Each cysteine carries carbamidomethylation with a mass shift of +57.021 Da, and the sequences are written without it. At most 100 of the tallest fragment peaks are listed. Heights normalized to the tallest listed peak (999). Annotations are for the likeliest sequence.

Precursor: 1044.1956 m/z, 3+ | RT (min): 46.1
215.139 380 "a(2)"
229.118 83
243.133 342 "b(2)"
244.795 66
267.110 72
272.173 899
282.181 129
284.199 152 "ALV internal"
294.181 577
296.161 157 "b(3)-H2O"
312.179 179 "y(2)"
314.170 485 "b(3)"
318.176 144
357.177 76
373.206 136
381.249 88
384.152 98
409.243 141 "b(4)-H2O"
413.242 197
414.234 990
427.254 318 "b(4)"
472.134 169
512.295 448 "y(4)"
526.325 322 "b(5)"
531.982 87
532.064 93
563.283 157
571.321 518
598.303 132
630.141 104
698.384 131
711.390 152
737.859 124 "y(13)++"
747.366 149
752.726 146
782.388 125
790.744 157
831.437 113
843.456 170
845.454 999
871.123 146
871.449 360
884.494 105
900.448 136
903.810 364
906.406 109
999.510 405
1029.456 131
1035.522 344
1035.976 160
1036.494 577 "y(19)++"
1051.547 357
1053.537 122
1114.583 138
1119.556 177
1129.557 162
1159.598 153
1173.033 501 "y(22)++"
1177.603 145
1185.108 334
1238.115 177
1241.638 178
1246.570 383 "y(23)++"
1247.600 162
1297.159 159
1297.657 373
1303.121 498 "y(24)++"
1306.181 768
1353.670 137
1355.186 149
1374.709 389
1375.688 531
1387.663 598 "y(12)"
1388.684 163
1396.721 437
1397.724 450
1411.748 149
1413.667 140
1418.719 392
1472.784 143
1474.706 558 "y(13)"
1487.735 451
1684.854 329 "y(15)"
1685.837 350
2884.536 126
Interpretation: EIALVLFGTDGTDNPLSGGDQYQNITVHR (90%)
Mods: none; Chemical formula: C136H212N38O47; Calculated monoisotopic mass: 3129.5367 Da; Matched intensity: 28%; Source protein: X-ray repair cross-complementing protein 5 (XRCC5, P13010); Taxon: Homo sapiens

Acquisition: Biological source: Homo sapiens. Sample conditions: run type: fraction series; strain: Hep3B; material: cells; health: hepatocellular carcinoma; method: Q Exactive, data-dependent LC-MS/MS; fraction: fraction 10. Fragmentation used: HCD.